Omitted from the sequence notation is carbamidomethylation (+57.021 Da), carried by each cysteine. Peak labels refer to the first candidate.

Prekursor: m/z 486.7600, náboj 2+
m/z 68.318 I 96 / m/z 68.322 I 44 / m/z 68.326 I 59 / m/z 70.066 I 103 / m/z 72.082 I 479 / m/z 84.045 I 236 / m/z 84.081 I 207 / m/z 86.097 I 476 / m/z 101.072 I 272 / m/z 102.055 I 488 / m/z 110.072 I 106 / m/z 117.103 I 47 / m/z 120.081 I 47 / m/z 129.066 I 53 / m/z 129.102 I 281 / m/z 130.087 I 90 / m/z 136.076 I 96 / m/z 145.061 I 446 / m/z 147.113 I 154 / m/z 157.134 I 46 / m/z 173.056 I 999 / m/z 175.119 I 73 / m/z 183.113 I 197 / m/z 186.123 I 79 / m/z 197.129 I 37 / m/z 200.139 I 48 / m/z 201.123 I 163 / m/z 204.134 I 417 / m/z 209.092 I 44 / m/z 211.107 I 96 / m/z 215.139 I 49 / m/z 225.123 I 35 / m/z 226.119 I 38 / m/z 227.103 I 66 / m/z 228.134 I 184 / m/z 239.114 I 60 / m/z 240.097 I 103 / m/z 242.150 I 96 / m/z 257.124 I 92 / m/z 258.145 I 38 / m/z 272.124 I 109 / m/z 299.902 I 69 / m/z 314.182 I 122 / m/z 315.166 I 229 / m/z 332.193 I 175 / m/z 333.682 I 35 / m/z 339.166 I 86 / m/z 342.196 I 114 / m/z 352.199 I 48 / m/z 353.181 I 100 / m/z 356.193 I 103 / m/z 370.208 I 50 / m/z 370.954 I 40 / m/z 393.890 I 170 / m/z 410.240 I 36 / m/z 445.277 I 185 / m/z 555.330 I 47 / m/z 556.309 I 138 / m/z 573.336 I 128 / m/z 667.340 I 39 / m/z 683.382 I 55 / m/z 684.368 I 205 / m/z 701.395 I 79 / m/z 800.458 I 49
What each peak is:
y1+: 147.113
y2+: 204.134
y3+: 332.193
y4+: 445.277
y5+: 573.336
y6+: 701.395
y7+: 800.458
b1+: 173.056
b2+: 272.124
y1-H2O+: 129.102
y1-NH3+: 130.087
y2-H2O+: 186.123
y3-H2O+: 314.182
y3-NH3+: 315.166
y5-NH3+: 556.309
y6-NH3+: 684.368
a1+: 145.061
int(VQ-CO): 200.139
int(VQ): 228.134
int(QL): 242.150
int(QQ): 257.124
int(VQQ): 356.193
int(QQL): 370.208
immonium V: 72.082
immonium E-H2O: 84.045
immonium K-NH3: 84.081
immonium L/I: 86.097
immonium Q: 101.072
immonium E: 102.055
Best hit: [+43.0058]-EVQQLQGK 99%
PTMs: carbamylation on the N-terminus
Elemental formula: C40H69N13O15
Theoretical neutral mass: 971.5036 Da
Share of listed intensity explained: 72%
From protein: Ribosome-binding protein 1 (RRBP1, Q9P2E9)
Protein positions: 772-779
Taxon: Homo sapiens
Stretches of unproven order: none

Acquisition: Taxon: Homo sapiens. The digestion used trypsin. The technique used to fragment the peptides was HCD.